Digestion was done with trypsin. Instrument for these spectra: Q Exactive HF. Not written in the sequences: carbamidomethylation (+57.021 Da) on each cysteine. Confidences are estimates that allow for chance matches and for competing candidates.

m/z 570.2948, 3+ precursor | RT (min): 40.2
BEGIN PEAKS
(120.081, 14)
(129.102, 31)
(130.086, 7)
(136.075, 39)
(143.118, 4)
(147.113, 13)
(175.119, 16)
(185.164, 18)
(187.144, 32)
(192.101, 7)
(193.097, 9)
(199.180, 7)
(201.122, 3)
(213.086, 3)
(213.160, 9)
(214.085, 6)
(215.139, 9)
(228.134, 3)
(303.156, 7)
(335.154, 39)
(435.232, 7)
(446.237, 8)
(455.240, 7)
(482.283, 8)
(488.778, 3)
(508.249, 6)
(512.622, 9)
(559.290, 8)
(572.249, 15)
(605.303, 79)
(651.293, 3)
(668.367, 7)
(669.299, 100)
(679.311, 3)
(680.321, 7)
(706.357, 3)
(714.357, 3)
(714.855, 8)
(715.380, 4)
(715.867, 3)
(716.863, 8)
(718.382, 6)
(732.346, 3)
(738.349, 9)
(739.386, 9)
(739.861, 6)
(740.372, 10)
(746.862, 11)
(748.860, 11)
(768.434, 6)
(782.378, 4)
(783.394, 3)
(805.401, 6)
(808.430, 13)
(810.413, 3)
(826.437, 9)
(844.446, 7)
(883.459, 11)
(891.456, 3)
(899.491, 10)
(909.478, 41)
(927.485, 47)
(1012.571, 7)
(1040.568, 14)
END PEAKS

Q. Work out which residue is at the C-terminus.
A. R = arginine.

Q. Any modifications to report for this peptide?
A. Yes, it bears oxidation on M13.

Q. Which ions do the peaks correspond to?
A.
imm. Y 136.075
y1 175.119
a2 185.164
internal TL-CO 187.144
internal LS 201.122
internal PD 213.086
b2 213.160
internal TL 215.139
y5-CH4SO^2 303.156
y5^2 335.154
b9-H2O^2 455.240
y4-CH4SO 508.249
y4 572.249
y5-CH4SO 605.303
y5-H2O 651.293
b6 668.367
y5 669.299
y13-CH4SO^2 716.863
y6-CH4SO 718.382
y13-H2O^2 739.861
y13^2 748.860
y6 782.378
y14^2 805.401
b8-H2O 808.430
b8 826.437
a9 899.491
b9-H2O 909.478
b9 927.485
a10 1012.571
b10 1040.568

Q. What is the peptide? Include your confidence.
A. VLSRPDASTLPSM(ox)YR - 99%